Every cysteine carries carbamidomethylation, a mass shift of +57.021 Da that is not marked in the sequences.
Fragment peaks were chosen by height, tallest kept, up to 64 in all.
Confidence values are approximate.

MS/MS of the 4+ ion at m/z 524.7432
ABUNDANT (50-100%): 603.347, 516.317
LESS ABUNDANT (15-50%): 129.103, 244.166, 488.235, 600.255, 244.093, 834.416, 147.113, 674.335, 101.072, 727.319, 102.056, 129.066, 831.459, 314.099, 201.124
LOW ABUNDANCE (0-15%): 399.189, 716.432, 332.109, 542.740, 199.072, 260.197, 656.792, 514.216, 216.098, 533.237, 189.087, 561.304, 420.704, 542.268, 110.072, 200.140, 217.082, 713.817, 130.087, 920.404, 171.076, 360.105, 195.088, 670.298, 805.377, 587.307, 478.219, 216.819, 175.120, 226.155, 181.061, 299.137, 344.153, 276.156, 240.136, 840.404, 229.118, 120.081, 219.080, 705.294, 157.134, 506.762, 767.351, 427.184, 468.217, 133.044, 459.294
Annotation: y1 = 147.113; y2 = 244.166; y4 = 533.237; y5 = 670.298; y6 = 727.319; y7 = 840.404; y7 2+ = 420.704; y8 2+ = 478.219; y9 2+ = 542.740; y10 2+ = 600.255; y11 2+ = 656.792; y12 2+ = 713.817; y16 2+ = 920.404; b5 = 542.268; y1-H2O = 129.103; y1-NH3 = 130.087; y2-H2O = 226.155; b2-NH3 = 240.136; b2-H2O 2+ = 120.081; b4-NH3 = 468.217; b7-NH3 = 767.351; a1 = 101.072; int DED = 360.105; imm E = 102.056; imm H = 110.072; imm C(cam) = 133.044
Candidates, best first:
#1 QKNNGQNLDEDLGHCEPK, 99%
PTMs: only the fixed ones | Error: +2.3 ppm | Cleavages seen: 13 of 17 | Source protein: GrpE protein homolog 1, mitochondrial (Grpel1, Q99LP6) | Protein's organism: Mus musculus | Precursor neutral mass: 2094.944 Da
Apparently also in the isolation window: ESDLSGAQIK [z=2] - b2 = 217.082; y2 = 260.197; b3 = 332.109; y4 = 459.294; y5 = 516.317; y6 = 603.347; y7 = 716.432; y8 = 831.459

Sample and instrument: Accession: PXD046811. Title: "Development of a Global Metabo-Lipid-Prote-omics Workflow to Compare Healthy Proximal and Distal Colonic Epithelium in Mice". Sample species: Mus musculus. Conditions of this sample: genotype: wild type; health: healthy. Digestion: trypsin. The mass spectrometer used was Q Exactive HF-X, with HCD as the fragmentation method.